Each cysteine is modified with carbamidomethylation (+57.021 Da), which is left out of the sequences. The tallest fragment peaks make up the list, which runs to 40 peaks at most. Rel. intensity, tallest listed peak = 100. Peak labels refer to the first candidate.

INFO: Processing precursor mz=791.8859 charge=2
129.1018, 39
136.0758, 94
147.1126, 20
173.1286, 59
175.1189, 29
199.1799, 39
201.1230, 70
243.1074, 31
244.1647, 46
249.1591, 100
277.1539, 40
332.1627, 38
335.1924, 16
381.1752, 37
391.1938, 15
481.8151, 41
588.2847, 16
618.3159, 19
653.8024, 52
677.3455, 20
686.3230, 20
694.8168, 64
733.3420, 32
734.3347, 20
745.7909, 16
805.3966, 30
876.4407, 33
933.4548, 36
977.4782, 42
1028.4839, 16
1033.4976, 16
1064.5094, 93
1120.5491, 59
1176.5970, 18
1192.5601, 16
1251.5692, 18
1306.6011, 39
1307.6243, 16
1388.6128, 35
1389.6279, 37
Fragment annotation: 129.1018 y1-H2O, 136.0758 immonium Y, 147.1126 y1, 243.1074 NQ internal, 244.1647 y2, 249.1591 a2, 277.1539 b2, 391.1938 b3, 588.2847 b5-H2O, 653.8024 y11^2, 805.3966 y6, 876.4407 y7, 977.4782 y8, 1064.5094 y9, 1192.5601 y10, 1306.6011 y11
Leading candidate: YLNQSTAYHFNPK
Match probability: 0.99
Chemical formula: C73H103N19O21 | Theoretical neutral mass: 1581.7576 Da | Intensity explained: 48% | Protein match: Clustered mitochondria protein homolog (CLUH, O75153) | Position in protein: 259-271 | Residues whose order the peaks leave open: Y1-L2, Y8-N11

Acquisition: The origin of the sample is Homo sapiens. Fragmentation mode: HCD.